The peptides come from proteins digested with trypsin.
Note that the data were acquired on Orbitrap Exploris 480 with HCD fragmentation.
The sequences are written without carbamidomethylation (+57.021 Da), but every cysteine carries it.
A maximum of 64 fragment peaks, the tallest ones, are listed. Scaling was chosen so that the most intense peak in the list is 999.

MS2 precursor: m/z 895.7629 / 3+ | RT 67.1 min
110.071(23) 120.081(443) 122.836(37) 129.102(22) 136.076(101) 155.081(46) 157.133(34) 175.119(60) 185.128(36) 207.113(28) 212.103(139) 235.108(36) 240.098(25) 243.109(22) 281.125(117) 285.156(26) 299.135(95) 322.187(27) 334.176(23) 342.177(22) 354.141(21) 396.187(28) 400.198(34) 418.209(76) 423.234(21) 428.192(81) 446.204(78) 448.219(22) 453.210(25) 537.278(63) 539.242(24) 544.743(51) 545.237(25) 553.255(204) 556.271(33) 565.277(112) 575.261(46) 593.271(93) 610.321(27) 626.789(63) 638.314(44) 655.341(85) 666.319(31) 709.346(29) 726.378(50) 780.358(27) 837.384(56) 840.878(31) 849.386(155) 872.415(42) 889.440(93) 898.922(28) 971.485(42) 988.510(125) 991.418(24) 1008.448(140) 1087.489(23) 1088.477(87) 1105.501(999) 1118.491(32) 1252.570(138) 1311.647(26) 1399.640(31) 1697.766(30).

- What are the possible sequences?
  ALEQNVAYVPGGSFFPNGGNENTFR
Match probability: 0.99

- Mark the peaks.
  1105.501 y10; 120.081 Imm-F; 553.255 y10++; 849.386 y16++; 1008.448 y9; 212.103 PN internal; 1252.570 y11; 988.510 b9; 136.076 Imm-Y; 299.135 PGGS internal; 593.271 PGGSFF internal; 889.440 b8; 1088.477 y10-NH3; 655.341 b6; 446.204 PGGSF internal; 537.278 y4; 626.789 y11++; 175.119 y1; 837.384 y7; 544.743 y10-NH3++; 726.378 b7; 155.081 PG internal; 638.314 b6-NH3; 971.485 b9-NH3; 872.415 b8-NH3; 185.128 b2; 235.108 AY internal; 157.133 a2; 556.271 b5; 1399.640 y12; 840.878 y16-NH3++; 666.319 y5; 1697.766 y16; 709.346 b7-NH3; 898.922 y17++; 207.113 AY-CO internal; 322.187 y2; 780.358 y6; 285.156 NVA internal; 991.418 y9-NH3; 539.242 b5-NH3; 334.176 VAY internal; 1087.489 y10-H2O; 243.109 QN internal; 342.177 QNV internal; 448.219 NVAY internal; 423.234 y3